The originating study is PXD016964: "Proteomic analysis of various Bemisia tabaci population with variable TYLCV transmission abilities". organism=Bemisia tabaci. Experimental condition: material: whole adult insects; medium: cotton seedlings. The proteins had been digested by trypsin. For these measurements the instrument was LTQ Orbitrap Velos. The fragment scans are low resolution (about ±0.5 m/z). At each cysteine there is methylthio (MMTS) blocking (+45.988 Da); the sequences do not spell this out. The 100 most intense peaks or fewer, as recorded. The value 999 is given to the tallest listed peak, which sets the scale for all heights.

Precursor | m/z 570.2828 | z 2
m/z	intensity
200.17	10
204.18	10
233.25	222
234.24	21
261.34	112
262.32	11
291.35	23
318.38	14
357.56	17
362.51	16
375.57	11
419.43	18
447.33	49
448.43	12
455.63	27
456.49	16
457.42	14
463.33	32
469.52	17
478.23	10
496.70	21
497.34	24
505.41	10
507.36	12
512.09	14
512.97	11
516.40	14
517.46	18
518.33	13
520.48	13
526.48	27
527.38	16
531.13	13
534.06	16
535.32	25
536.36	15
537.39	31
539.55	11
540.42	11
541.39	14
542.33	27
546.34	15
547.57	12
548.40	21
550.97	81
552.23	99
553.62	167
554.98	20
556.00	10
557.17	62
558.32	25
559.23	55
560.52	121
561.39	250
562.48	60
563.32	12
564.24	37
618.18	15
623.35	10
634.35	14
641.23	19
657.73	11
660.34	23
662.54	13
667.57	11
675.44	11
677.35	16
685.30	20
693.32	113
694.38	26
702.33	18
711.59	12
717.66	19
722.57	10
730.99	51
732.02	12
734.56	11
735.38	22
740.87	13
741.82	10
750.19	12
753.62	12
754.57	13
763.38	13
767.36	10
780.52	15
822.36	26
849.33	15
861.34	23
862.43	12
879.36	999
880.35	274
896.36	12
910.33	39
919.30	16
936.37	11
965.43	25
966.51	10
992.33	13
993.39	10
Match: FIGEETTASGK (high)
Mods: none
Molecular formula: C49H78N12O19
Calculated mass: 1138.5506 Da
Precursor error: +0.4 ppm
Bonds covered: 6 of 10
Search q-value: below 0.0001
Protein's organism: Bemisia tabaci
Peak annotations:
- y5, 463.33
- y6, 564.24
- y7, 693.32
- y8, 822.36
- y9, 879.36
- y10(2+), 496.70
- b4, 447.33
- y9-H2O, 861.34
- b5-NH3, 559.23
- a2, 233.25
- a10, 965.43
- p-H2O(2+), 561.39
- b4 isotope, 448.43
- y7 isotope, 694.38
- y9-H2O isotope, 862.43
- y9 isotope, 880.35